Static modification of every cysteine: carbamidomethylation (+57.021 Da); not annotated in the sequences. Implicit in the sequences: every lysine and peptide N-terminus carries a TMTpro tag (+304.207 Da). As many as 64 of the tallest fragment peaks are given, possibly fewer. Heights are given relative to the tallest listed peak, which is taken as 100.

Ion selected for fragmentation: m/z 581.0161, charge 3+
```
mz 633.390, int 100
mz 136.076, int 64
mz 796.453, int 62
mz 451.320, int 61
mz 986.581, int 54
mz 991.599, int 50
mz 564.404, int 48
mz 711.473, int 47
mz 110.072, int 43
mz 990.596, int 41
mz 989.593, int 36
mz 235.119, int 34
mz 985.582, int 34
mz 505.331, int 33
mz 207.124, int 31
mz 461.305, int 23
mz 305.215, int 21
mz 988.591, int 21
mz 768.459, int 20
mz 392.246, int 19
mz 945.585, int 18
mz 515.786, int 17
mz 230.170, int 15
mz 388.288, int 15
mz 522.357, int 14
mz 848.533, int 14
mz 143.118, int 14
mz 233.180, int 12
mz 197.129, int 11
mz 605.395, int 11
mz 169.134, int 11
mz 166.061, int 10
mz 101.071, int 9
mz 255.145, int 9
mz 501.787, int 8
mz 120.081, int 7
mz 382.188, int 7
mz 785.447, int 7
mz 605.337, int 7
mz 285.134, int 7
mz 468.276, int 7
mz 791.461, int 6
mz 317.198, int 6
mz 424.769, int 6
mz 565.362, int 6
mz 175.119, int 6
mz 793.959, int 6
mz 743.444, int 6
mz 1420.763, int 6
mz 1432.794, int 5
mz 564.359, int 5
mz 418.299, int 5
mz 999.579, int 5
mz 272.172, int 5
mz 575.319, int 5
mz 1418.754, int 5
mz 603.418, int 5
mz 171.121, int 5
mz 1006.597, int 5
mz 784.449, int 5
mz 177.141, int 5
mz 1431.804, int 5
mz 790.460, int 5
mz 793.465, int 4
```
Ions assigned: 451.32 = y(1) +K, 564.40 = y(2) +L, 711.47 = y(3) +F, 848.53 = y(4) +H, 424.77 = y(4)^2, 945.59 = y(5) +P, 392.25 = b(1) +S, 505.33 = b(2) +L, 633.39 = b(3) +Q, 796.45 = b(4) +Y, 515.79 = b(6)^2 +PH, 605.40 = a(3), 768.46 = a(4), 207.12 = PH-CO internal, 235.12 = PH internal, 285.13 = HF internal, 382.19 = PHF internal, 101.07 = Imm-Q, 110.07 = Imm-H, 120.08 = Imm-F, 136.08 = Imm-Y, 305.22 = intact tag
Best hit: SLQYPHFLK 0.99
Mods: only the fixed ones | Chemical formula: C71[13C]14H131N15[15N]4O19 | Precursor error: +2.6 ppm | Matched intensity: 57% | Backbone bonds with an ion: 8 of 8 | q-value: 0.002 | Observed mass: 1740.026 Da | Residues whose order the peaks leave open: none

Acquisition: The origin of the sample is Homo sapiens. Experimental condition: material: cells; health: childhood B cell precursor acute lymphoblastic leukemia; extract: soluble protein after heat treatment; fraction: 56. Cleavage enzyme: trypsin. Instrument: Q Exactive HF, HCD.